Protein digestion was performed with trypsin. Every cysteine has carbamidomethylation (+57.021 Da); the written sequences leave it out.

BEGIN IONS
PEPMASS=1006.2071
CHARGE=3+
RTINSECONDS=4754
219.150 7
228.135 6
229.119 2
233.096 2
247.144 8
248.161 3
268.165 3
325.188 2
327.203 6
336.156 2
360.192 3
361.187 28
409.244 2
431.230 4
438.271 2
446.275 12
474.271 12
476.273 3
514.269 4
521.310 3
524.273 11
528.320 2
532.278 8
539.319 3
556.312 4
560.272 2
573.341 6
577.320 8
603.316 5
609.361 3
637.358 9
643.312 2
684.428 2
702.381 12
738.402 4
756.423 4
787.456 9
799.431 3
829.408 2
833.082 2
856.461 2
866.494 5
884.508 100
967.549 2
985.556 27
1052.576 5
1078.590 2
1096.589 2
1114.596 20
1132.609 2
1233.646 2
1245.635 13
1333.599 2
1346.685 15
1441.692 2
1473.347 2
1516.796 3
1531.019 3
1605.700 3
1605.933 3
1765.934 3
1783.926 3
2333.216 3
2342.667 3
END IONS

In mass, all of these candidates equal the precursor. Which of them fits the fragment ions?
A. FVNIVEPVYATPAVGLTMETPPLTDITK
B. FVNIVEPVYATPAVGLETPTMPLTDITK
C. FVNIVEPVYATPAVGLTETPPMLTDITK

A; FVNIVEPVYATPAVGLTMETPPLTDITK.

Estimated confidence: 0.99
Annotation: 219.150 a2 | 228.135 internal NI | 229.119 internal VE | 233.096 internal TM | 247.144 b2 | 248.161 y2 | 268.165 internal PAV | 325.188 internal PAVG | 327.203 internal VNI | 336.156 internal YAT | 360.192 internal PVY | 361.187 b3 | 409.244 internal TPPL | 431.230 internal PVYA | 438.271 internal PAVGL | 446.275 a4 | 474.271 b4 | 476.273 y4 | 524.273 internal PPLTD | 532.278 internal PVYAT | 539.319 internal PAVGLT | 556.312 b5-NH3 | 573.341 b5 | 577.320 y5 | 637.358 internal PPLTDI | 702.381 b6 | 787.456 y7 | 799.431 b7 | 866.494 y8-H2O | 884.508 y8 | 967.549 y9-H2O | 985.556 y9 | 1096.589 y10-H2O | 1114.596 y10 | 1132.609 b10 | 1233.646 b11 | 1245.635 y11 | 1346.685 y12 | 1516.796 y14 | 1765.934 y17-H2O